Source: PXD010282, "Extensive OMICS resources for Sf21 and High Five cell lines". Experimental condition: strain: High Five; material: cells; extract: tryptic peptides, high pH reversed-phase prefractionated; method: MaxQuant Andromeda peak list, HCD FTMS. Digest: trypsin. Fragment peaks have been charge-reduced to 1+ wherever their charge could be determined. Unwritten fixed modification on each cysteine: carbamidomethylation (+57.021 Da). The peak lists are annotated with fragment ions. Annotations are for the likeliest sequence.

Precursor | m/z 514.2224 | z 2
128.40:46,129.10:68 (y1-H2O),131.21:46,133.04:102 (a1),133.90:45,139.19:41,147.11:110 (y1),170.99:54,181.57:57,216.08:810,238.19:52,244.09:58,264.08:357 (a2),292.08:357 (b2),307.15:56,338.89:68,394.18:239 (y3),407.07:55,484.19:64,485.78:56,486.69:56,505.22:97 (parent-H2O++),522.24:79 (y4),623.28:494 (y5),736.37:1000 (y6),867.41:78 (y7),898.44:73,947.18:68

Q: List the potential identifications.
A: CMLTQSCK - 99%

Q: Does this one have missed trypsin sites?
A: Missed sites: 0.

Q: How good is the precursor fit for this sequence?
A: Calculation gives m/z 514.2221, hence an error of +0.6 ppm.

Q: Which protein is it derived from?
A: Protein twisted gastrulation (LOC118266146, A0A9R0EI52, Spodoptera frugiperda), residues 33 to 40; it is shared, with other genes numbering 2.